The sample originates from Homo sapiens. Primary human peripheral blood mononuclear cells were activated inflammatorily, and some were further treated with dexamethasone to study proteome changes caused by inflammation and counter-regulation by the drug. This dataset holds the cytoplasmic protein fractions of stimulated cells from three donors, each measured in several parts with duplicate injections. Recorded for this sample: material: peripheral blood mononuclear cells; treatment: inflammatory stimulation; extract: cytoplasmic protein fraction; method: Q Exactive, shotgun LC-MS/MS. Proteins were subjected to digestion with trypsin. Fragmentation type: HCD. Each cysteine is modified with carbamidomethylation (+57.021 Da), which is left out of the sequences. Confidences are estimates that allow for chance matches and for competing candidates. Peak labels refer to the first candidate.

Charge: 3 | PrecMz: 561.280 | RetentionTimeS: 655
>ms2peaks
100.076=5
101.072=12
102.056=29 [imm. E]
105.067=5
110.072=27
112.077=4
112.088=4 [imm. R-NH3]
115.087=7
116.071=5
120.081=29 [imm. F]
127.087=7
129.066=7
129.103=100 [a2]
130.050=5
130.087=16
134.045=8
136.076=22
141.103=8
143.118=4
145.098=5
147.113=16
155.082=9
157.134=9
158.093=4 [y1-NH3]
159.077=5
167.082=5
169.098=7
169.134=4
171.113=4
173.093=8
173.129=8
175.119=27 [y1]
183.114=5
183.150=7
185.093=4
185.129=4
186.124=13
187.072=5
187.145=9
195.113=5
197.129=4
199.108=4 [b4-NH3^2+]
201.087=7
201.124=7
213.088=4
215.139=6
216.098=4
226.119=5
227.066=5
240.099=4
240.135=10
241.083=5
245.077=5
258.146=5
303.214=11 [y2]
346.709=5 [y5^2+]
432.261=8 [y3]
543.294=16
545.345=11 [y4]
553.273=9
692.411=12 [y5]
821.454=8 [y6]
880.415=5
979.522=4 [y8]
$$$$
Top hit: VGKEDSSSAEFLEKR, 0.90
Modifications: none
Formula: C71H116N20O27
Monoisotopic mass: 1680.8319 Da
Intensity explained: 41%
Protein match: Sorting nexin-1 (SNX1, Q13596)
Taxon: Homo sapiens